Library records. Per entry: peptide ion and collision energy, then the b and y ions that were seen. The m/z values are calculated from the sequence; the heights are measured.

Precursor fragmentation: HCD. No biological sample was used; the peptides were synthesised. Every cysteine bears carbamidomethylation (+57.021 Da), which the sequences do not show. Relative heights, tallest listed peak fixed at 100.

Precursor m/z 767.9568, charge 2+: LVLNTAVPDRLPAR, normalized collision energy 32
[175.119,100] y(1)
[213.160,47] b(2)
[326.244,8] b(3)
[343.209,21] y(3)
[412.741,10] y(7) 2+
[456.293,26] y(4)
[462.275,6] y(8) 2+
[497.793,9] y(9) 2+
[548.317,11] y(10) 2+
[605.339,19] y(11) 2+
[612.394,76] y(5)
[661.881,43] y(12) 2+
[711.440,34] b(7)
[824.474,30] y(7)
[1079.621,23] b(10)
[1360.795,35] b(13)

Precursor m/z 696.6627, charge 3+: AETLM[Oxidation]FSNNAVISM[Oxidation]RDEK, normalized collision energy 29
[147.113,27] y(1)
[201.087,77] b(2)
[276.155,36] y(2)
[302.135,53] b(3)
[415.219,7] b(4)
[497.255,8] y(8) 2+
[547.283,7] y(4)
[562.254,8] b(5)
[589.795,5] y(10) 2+
[646.817,16] y(11) 2+
[690.333,59] y(12) 2+
[763.867,96] y(13) 2+
[781.351,36] y(6)
[837.385,100] y(14) 2+
[893.927,36] y(15) 2+
[894.435,93] y(7)
[944.451,35] y(16) 2+
[993.503,18] y(8)
[1064.541,8] y(9)

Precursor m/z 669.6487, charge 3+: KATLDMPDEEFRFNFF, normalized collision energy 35
[166.086,100] y(1)
[200.139,10] b(2)
[301.187,6] b(3)
[313.155,24] y(2)
[414.271,7] b(4)
[501.234,1] b(9) 2+
[529.298,34] b(5)
[660.339,38] b(6)
[674.304,2] y(10) 2+
[717.340,9] b(12) 2+
[730.367,8] y(5)
[790.874,5] b(13) 2+
[847.896,34] b(14) 2+
[872.418,13] b(8)
[877.436,16] y(6)
[921.430,7] b(15) 2+
[1001.461,5] b(9)
[1006.478,7] y(7)
[1130.503,4] b(10)
[1135.521,5] y(8)
[1250.548,4] y(9)
[1347.600,1] y(10)